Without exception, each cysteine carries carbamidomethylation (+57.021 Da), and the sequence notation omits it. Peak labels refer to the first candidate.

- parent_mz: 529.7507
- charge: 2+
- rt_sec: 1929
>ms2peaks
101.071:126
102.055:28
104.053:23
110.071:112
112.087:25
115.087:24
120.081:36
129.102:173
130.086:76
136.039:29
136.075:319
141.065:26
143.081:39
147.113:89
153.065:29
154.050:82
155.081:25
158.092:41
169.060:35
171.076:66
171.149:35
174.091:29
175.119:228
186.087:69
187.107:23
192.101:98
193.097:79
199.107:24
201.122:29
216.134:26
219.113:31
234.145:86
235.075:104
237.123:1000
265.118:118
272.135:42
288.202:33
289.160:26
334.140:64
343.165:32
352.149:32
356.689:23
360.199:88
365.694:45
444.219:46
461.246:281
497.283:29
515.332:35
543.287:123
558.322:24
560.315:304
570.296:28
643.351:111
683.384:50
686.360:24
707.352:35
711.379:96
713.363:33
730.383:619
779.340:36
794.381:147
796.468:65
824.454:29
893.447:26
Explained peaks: 175.119 (y1), 289.160 (y2), 360.199 (y3), 461.246 (y4), 560.315 (y5), 707.352 (y6), 794.381 (y7), 265.118 (b2), 352.149 (b3), 158.092 (y1-NH3), 272.135 (y2-NH3), 444.219 (y4-NH3), 543.287 (y5-NH3), 643.351 (y6-CH4SO), 730.383 (y7-CH4SO), 893.447 (y8-CH4SO), 334.140 (b3-H2O), 237.123 (a2), 186.087 (internal-AN), 201.122 (internal-VT), 235.075 (internal-SM[+15.9949]), 104.053 (immonium M), 112.087 (immonium R-NH3), 136.075 (immonium Y)
Peptide matches:
1) TYSM[+15.9949]VTANR [99%]
Calculated mass: 1057.4862 Da | Backbone bonds with an ion: 7 of 8 | Organism: Arabidopsis thaliana | Precursor neutral mass: 1057.487 Da | Cleavage: one end was not made by the enzyme | Residues the ladder does not order: T1-Y2

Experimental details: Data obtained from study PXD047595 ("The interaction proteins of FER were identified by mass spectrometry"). Sample origin: Arabidopsis thaliana. Sample details: genotype: FER-GFP transgenic; treatment: FER-GFP pull-down. Protease for the digest: trypsin. Acquisition: HCD on Q Exactive Plus.